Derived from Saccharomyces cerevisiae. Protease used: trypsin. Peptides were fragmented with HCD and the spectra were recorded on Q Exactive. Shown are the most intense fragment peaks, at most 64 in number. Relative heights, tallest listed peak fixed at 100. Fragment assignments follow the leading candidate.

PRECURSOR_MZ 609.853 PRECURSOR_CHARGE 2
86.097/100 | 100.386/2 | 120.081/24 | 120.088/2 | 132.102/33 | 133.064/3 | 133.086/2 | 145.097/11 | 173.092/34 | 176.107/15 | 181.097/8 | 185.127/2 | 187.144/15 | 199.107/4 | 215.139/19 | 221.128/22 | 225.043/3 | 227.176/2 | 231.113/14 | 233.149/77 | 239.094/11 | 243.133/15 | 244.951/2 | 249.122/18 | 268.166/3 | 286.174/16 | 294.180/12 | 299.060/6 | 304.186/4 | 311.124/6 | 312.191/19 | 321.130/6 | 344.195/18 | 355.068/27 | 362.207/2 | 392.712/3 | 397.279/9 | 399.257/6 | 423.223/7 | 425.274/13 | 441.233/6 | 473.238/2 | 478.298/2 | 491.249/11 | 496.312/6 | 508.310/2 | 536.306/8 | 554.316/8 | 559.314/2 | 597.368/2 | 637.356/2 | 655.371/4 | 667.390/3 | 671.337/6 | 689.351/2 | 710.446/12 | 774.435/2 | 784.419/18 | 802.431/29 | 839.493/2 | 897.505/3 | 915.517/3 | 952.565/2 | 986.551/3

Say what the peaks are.
86.097 -> imm(L/I); 120.081 -> imm(F); 132.102 -> y1; 145.097 -> int. AT-CO; 173.092 -> int. AT; 181.097 -> int. PT-H2O; 185.127 -> int. IA; 199.107 -> int. PT; 215.139 -> y2-H2O; 221.128 -> a2; 227.176 -> int. LI; 231.113 -> b2-H2O; 233.149 -> y2; 243.133 -> int. LE; 249.122 -> b2; 286.174 -> y3-H2O; 294.180 -> int. PTL-H2O; 304.186 -> y3; 312.191 -> int. PTL; 344.195 -> b3-H2O; 362.207 -> b3; 399.257 -> y4-H2O; 425.274 -> int. PTLI; 441.233 -> int. TLEP; 473.238 -> b4-H2O; 491.249 -> b4; 496.312 -> int. PTLIA; 671.337 -> b6-H2O; 689.351 -> b6; 710.446 -> y7-H2O; 774.435 -> a7; 784.419 -> b7-H2O; 802.431 -> b7; 839.493 -> y8-H2O; 897.505 -> b8-H2O; 915.517 -> b8; 952.565 -> y9-H2O; 986.551 -> b9

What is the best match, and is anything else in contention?
FTLEPTLIATL - 0.99